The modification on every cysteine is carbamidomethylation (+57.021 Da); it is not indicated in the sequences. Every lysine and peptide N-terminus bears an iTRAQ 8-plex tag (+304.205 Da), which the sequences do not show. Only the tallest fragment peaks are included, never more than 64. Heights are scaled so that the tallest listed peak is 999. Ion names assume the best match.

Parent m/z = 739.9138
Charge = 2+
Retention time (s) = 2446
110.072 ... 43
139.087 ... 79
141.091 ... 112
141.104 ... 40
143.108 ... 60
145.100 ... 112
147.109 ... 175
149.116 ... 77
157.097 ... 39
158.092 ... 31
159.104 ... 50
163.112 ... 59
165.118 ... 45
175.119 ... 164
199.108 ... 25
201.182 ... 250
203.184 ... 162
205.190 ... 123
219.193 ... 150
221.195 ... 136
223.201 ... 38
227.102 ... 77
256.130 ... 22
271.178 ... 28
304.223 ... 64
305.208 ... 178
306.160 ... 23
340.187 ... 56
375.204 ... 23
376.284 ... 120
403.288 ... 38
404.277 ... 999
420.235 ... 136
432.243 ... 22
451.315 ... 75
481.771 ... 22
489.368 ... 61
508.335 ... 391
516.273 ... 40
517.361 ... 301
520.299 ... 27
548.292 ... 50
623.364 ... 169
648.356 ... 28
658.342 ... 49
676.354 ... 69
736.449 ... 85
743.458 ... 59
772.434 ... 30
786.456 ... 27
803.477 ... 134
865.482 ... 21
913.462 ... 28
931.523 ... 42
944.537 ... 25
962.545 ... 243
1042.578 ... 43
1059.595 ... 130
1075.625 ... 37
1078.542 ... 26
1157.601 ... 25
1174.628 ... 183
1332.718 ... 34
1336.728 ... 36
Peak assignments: 1174.628 b8-NH3 | 175.119 y1 | 420.235 b1 | 803.477 y7 | 1059.595 y9 | 676.354 b3 | 548.292 b2 | 658.342 b3-H2O | 1042.578 y9-NH3 | 931.523 y8 | 158.092 y1-NH3 | 271.178 y2-NH3 | 913.462 b6-H2O | 648.356 a3 | 520.299 a2 | 786.456 y7-NH3 | 1078.542 b7
Sequences that fit:
1) DQQPGTFLLR, very strong, 99%
Intensity explained: 19% | Bonds covered: 5 of 9 | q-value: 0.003 | Order not shown by the fragments: P4-F7

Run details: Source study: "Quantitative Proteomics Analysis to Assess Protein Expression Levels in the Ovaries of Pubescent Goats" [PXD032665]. The analysed material came from Capra hircus. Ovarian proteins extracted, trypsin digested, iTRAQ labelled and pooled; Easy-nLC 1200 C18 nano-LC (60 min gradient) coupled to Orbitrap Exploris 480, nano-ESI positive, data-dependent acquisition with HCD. Sample details: strain: Anhui white goat; material: ovary; itraq mix: prepubertal and pubertal ovaries. Enzyme: trypsin.